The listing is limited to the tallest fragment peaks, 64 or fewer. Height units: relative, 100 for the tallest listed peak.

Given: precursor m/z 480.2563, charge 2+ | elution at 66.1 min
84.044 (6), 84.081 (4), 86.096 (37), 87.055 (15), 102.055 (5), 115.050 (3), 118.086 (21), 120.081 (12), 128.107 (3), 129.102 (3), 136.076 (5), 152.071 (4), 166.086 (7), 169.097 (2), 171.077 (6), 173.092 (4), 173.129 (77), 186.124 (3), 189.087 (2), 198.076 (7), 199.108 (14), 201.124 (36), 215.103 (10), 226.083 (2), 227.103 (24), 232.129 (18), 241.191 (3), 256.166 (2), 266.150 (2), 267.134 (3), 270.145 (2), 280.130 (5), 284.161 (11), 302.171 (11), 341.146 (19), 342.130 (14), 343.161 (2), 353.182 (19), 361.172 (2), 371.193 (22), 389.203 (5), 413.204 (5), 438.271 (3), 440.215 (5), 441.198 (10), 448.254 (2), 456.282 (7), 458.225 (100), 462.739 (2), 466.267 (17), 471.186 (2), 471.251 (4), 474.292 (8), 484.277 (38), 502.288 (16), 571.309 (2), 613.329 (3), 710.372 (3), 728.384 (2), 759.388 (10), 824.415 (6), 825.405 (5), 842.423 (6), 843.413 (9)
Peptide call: SLTSIPENV
Estimated confidence: very strong
Could also be: none
Mods: none
Chemical formula: C41H70N10O16
Precursor mass error: +1.0 ppm
Intensity explained: 78%
Bonds covered: 7 of 8
Source protein: Kinesin-like protein KIF11 (KIF11, P52732)
Residues: 588-596
Organism: Homo sapiens
Neutral mass: 958.498 Da
Residues whose order the peaks leave open: S1-L2
Identified fragments:
y4 458.225
a2 173.129
b5-H2O 484.277
imm. L/I 86.096
b2 201.124
PE internal 227.103
b4-H2O 371.193
y1 118.086
PEN internal 341.146
y2 232.129
b5 502.288
imm. N 87.055
PE-CO internal 199.108
b3-H2O 284.161
b3 302.171
y2-NH3 215.103
y4-NH3 441.198
y7 759.388
a5 474.292
TS-H2O internal 171.077
b8-H2O 824.415
imm. E-H2O 84.044
b8 842.423
imm. E 102.055
b8-NH3 825.405
b4 389.203
y4-H2O 440.215
precursor-H2O²⁺ 471.251
b7-H2O 710.372
y3 361.172
b7 728.384
y5 571.309
TS internal 189.087
y3-H2O 343.161

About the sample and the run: Source species: Homo sapiens. Conditions of this sample: run type: fraction series; strain: SK-N-MC expressing HLA-A*02:01; material: cells; health: Ewing sarcoma; treatment: interferon gamma; dose: 100 IU/mL; time: 24 h; extract: HLA class I peptides (bb7.2 immunoprecipitation); fraction: 7. The workflow contained no protease digestion step. Instrument: Orbitrap Fusion (fragmentation by HCD).